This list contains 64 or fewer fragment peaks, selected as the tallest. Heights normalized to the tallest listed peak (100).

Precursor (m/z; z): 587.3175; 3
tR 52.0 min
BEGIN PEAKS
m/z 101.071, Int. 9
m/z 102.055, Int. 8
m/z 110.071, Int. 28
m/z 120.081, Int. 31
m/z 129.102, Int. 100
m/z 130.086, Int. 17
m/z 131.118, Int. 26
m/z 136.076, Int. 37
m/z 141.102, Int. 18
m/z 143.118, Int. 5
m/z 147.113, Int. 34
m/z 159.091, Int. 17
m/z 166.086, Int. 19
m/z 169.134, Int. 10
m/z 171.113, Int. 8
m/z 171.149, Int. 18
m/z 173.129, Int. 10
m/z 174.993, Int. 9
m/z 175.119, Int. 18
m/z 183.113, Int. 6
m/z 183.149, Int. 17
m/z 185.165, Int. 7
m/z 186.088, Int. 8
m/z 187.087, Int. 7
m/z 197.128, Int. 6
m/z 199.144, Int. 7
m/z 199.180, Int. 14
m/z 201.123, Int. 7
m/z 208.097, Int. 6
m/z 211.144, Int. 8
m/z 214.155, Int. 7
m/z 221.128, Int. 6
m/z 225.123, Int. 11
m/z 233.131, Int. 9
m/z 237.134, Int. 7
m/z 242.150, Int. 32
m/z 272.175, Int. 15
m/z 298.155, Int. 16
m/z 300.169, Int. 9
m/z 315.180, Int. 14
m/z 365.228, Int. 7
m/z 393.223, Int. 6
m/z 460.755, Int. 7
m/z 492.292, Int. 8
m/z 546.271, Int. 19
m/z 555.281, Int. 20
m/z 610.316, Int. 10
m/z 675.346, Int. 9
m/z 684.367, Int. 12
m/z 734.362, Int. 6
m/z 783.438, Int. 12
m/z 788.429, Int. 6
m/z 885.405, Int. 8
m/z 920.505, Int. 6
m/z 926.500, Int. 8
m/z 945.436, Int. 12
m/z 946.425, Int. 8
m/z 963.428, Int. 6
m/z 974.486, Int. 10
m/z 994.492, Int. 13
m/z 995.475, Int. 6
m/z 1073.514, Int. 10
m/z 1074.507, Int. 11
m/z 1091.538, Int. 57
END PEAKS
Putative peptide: IQLWKPPYTDENKK
Confidence: 0.90
Mods: none; Theoretical neutral mass: 1758.9305 Da; Explained intensity: 43%; Bond coverage: 6 of 13; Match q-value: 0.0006; Source protein: NEDD8 ultimate buster 1 (NUB1, Q9Y5A7); Position in protein: 20-33; Organism: Homo sapiens; Residues whose order the peaks leave open: I1-Q2, L3-W4, P7-Y8, T9-K13
Labelled peaks:
BEGIN PEAKS
m/z 101.071, Int. 9 [imm(Q)]
m/z 102.055, Int. 8 [imm(E)]
m/z 110.071, Int. 28 [?]
m/z 120.081, Int. 31 [?]
m/z 129.102, Int. 100 [y1-H2O]
m/z 130.086, Int. 17 [y1-NH3]
m/z 131.118, Int. 26 [?]
m/z 136.076, Int. 37 [imm(Y)]
m/z 141.102, Int. 18 [?]
m/z 143.118, Int. 5 [?]
m/z 147.113, Int. 34 [y1]
m/z 159.091, Int. 17 [imm(W)]
m/z 166.086, Int. 19 [?]
m/z 169.134, Int. 10 [?]
m/z 171.113, Int. 8 [?]
m/z 171.149, Int. 18 [?]
m/z 173.129, Int. 10 [?]
m/z 174.993, Int. 9 [?]
m/z 175.119, Int. 18 [?]
m/z 183.113, Int. 6 [?]
m/z 183.149, Int. 17 [?]
m/z 185.165, Int. 7 [?]
m/z 186.088, Int. 8 [?]
m/z 187.087, Int. 7 [?]
m/z 197.128, Int. 6 [?]
m/z 199.144, Int. 7 [?]
m/z 199.180, Int. 14 [?]
m/z 201.123, Int. 7 [?]
m/z 208.097, Int. 6 [?]
m/z 211.144, Int. 8 [?]
m/z 214.155, Int. 7 [a2]
m/z 221.128, Int. 6 [?]
m/z 225.123, Int. 11 [b2-NH3]
m/z 233.131, Int. 9 [?]
m/z 237.134, Int. 7 [?]
m/z 242.150, Int. 32 [b2]
m/z 272.175, Int. 15 [?]
m/z 298.155, Int. 16 [?]
m/z 300.169, Int. 9 [?]
m/z 315.180, Int. 14 [?]
m/z 365.228, Int. 7 [?]
m/z 393.223, Int. 6 [?]
m/z 460.755, Int. 7 [?]
m/z 492.292, Int. 8 [?]
m/z 546.271, Int. 19 [y9²⁺]
m/z 555.281, Int. 20 [?]
m/z 610.316, Int. 10 [y10²⁺]
m/z 675.346, Int. 9 [?]
m/z 684.367, Int. 12 [?]
m/z 734.362, Int. 6 [y6]
m/z 783.438, Int. 12 [?]
m/z 788.429, Int. 6 [?]
m/z 885.405, Int. 8 [?]
m/z 920.505, Int. 6 [?]
m/z 926.500, Int. 8 [?]
m/z 945.436, Int. 12 [?]
m/z 946.425, Int. 8 [?]
m/z 963.428, Int. 6 [?]
m/z 974.486, Int. 10 [?]
m/z 994.492, Int. 13 [y8]
m/z 995.475, Int. 6 [?]
m/z 1073.514, Int. 10 [y9-H2O]
m/z 1074.507, Int. 11 [y9-NH3]
m/z 1091.538, Int. 57 [y9]
END PEAKS

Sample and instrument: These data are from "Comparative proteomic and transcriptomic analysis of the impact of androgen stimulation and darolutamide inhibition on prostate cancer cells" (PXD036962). Sample species: Homo sapiens. Recorded for this sample: strain: VCaP; material: prostate cancer cell line. Enzymatic digestion was performed using trypsin. MS/MS on Q Exactive Plus, fragmentation by HCD.